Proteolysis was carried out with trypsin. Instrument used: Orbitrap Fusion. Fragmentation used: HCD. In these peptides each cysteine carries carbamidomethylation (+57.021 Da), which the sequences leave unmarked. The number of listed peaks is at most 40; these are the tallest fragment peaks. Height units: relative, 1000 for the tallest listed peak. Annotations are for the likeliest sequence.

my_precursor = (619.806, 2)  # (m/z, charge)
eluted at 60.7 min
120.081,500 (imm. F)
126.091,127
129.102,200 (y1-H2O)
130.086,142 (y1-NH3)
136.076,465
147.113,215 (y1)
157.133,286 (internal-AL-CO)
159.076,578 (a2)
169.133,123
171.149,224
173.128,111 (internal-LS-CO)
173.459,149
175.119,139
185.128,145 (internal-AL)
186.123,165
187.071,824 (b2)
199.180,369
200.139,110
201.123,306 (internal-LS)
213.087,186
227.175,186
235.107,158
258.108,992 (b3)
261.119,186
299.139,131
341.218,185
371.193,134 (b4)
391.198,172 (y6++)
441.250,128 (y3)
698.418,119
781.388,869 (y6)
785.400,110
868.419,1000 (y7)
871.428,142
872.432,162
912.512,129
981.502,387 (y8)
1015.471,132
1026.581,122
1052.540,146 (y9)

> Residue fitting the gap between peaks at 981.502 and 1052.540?
The match is alanine (A): gap 71.038, residue mass 71.037.

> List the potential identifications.
* DAALSPQDFFK - almost certain

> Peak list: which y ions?
y1, y3, y6, y7, y8 and y9.

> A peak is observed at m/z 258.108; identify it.
mz=258.108; ion=b3; description=the first 3 residues (DAA), charge 1+

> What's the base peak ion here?
The peak at m/z 868.419 is assigned to y7, which represents the last 7 residues (SPQDFFK), charge 1+.